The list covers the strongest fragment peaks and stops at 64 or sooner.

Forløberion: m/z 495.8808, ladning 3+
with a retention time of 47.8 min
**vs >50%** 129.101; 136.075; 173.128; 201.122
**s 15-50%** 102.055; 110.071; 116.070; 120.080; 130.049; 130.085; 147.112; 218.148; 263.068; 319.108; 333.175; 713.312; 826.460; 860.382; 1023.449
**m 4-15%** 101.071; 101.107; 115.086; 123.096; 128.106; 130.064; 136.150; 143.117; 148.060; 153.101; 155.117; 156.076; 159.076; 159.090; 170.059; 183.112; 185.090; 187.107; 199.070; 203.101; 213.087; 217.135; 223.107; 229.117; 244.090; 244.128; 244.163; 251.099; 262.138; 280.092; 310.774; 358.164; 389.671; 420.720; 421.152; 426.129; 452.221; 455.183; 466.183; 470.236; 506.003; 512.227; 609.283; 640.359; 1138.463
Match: TVM[+15.9949]DYFNEHADK (confidence 99%)
PTMs: oxidation on M3; Precursor mass error: -2.4 ppm; Backbone bonds with an ion: 9 of 11; Species: Blautia producta; Observed mass: 1484.621 Da
Annotation:
* 101.107 = immonium K
* 102.055 = immonium E
* 110.071 = immonium H
* 120.080 = immonium F
* 129.101 = y1-H2O
* 130.085 = y1-NH3
* 136.075 = immonium Y
* 147.112 = y1
* 173.128 = a2
* 183.112 = b2-H2O
* 201.122 = b2
* 244.090 = internal NE
* 244.128 = y2-H2O
* 262.138 = y2
* 263.068 = internal M[+15.9949]D
* 333.175 = y3
* 426.129 = internal M[+15.9949]DY
* 452.221 = y4-H2O
* 470.236 = y4
* 512.227 = y8++
* 713.312 = y6
* 860.382 = y7
* 1023.449 = y8
* 1138.463 = y9

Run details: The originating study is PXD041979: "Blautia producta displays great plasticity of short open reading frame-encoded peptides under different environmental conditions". The sample under study is from Blautia producta ATCC 27340 = DSM 2950. Sample details: strain: DSM 2950; genome: CP039126; material: cells; time: exponential phase; medium: YCFA; extract: low-molecular-weight fraction, basic depletion (ACN/TEAB). Enzymatic digestion was performed using trypsin. The method of fragmentation was HCD.